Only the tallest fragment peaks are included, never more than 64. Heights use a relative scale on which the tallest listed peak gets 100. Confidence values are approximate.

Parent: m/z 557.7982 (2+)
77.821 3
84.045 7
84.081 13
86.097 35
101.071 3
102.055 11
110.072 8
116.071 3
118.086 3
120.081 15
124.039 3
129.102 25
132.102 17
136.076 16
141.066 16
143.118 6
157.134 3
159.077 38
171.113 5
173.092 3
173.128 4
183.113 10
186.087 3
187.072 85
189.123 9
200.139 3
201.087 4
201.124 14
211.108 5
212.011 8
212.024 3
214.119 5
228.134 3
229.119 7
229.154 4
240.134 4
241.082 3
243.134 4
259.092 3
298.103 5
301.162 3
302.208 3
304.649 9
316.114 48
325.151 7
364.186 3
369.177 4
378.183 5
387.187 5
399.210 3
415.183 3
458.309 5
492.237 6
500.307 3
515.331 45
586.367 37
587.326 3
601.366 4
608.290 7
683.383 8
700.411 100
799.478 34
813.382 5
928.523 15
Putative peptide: GEEVNAGRIGL 0.99
PTMs: none | Calculated monoisotopic mass: 1113.5778 Da | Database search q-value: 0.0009 | Precursor neutral mass: 1113.582 Da
Peak assignments: 700.411 is y7 | 187.072 is b2 | 316.114 is b3 | 515.331 is y5 | 159.077 is a2 | 586.367 is y6 | 86.097 is imm(L/I) | 799.478 is y8 | 132.102 is y1 | 928.523 is y9 | 201.124 is internal EV-CO | 102.055 is imm(E) | 189.123 is y2 | 683.383 is y7-NH3 | 229.119 is internal EV | 84.045 is imm(E-H2O) | 298.103 is b3-H2O | 211.108 is internal EV-H2O | 387.187 is a4 | 214.119 is internal VN | 813.382 is b8 | 458.309 is y4 | 171.113 is y2-H2O | 259.092 is internal EE | 302.208 is y3 | 415.183 is b4 | 241.082 is internal EE-H2O | 186.087 is internal NA | 399.210 is internal NAGR

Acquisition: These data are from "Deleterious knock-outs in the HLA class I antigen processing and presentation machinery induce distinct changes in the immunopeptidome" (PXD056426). Sample from Homo sapiens. These are peptides measured without any protease digest. Instrument and fragmentation method: Q Exactive HF, HCD.